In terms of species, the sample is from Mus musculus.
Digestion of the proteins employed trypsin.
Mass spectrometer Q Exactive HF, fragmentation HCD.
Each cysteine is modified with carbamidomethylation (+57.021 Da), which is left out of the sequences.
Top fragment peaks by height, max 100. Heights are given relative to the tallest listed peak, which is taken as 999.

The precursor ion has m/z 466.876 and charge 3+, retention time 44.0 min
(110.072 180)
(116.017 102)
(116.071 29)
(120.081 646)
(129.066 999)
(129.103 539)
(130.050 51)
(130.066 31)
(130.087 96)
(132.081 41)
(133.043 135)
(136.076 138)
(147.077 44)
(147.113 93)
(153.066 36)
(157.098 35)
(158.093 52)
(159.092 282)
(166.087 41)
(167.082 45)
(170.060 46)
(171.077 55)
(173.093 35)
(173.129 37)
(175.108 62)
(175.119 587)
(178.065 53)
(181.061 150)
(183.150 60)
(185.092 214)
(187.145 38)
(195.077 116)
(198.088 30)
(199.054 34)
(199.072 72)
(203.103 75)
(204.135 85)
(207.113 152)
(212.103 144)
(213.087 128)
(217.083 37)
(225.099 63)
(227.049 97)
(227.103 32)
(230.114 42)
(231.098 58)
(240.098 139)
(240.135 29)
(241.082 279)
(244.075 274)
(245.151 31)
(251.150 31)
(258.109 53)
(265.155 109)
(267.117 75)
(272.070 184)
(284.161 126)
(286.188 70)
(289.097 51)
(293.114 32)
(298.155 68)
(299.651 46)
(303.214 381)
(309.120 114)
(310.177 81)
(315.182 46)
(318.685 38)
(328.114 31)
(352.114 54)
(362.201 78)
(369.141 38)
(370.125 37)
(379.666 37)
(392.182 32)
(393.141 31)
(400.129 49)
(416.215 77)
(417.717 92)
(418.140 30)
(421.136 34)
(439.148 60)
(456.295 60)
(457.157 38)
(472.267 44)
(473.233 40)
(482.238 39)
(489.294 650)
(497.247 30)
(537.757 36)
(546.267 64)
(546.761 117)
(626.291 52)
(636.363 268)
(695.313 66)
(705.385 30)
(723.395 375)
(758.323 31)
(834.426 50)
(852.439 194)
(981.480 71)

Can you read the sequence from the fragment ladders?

Charge 3+ and m/z 466.876 put the neutral mass of the precursor at 1397.606 Da.

y series, reading in from the C-terminus, initial value water plus a proton (19.018):
y1 175.119: +156.101 = R
y2 303.214: +128.095 = K
y3 489.294: +186.080 = W
y4 636.363: +147.069 = F
y5 723.395: +87.032 = S
y6 852.439: +129.044 = E
y7 981.480: +129.041 = E
From: last y ion; to: whole peptide (MH+); difference: 417.13 = a gap, not read here

That gives <417.13>EESFWKR; these steps do not settle the rest.

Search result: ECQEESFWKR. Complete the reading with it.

The gap of 417.13 is EC(+57.02)Q, calculated 417.132.
Whole peptide: calculated 1397.603 Da, measured 1397.606.

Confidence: very strong, 98%
Annotation: 489.29 y3; 120.08 immonium F; 175.12 y1; 303.21 y2; 723.40 y5; 159.09 immonium W; 636.36 y4; 852.44 y6; 272.07 b2-18; 240.10 internal QE-18; 133.04 immonium C(cam); 546.76 y8-17^2+; 417.72 y6-18^2+; 362.20 y5^2+; 199.07 internal ES-18; 981.48 y7; 286.19 y2-17; 546.27 y8-18^2+; 258.11 internal QE; 158.09 y1-17; 289.10 internal CQ; 834.43 y6-18; 400.13 b3-18; 315.18 internal WK; 472.27 y3-17; 230.11 internal QE-28; 482.24 y7-18^2+; 318.69 y4^2+; 217.08 internal ES; 245.15 y3^2+; 418.14 b3; 705.39 y5-18